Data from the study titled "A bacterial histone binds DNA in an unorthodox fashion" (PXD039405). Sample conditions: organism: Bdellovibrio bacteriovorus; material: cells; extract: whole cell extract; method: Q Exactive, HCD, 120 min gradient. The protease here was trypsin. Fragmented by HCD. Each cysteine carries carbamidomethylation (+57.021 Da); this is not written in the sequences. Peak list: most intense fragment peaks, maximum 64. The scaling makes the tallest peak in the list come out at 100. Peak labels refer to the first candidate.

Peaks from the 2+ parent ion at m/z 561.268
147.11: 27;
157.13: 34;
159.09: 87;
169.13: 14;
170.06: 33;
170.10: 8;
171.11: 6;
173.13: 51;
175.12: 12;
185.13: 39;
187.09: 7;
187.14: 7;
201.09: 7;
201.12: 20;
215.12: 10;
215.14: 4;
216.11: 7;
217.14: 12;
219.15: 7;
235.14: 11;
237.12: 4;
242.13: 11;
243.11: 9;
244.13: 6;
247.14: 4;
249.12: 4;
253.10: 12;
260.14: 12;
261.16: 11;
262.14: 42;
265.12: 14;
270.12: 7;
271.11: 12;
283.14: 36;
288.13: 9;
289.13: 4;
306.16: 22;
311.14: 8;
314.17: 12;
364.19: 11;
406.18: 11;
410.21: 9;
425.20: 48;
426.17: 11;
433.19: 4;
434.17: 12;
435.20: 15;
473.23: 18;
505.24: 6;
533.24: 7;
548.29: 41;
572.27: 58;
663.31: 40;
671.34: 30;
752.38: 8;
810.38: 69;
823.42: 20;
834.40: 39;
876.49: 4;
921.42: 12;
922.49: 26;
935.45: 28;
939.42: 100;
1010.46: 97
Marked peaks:
147.11	y1+
262.14	y2+
425.20	y3+
572.27	y4+
671.34	y5+
834.40	y6+
935.45	y7+
288.13	b2+
244.13	y2-H2O+
270.12	b2-H2O+
433.19	b3-H2O+
260.14	a2+
364.19	internal TYV
410.21	internal YVF
426.17	internal FYD
159.09	imm. W
Assignment: WTYVFYDK
Match confidence: almost certain, 99%
Close rivals: none
Modified residues: none | Calculated mass: 1120.5229 Da | Cleavages seen: 7 of 7 | From protein: Outer membrane protein assembly factor BamE domain-containing protein (B9G79_16945, A0A1Z3NCD8) | Measured neutral mass: 1120.521 Da | Order not fixed by the main ion series: none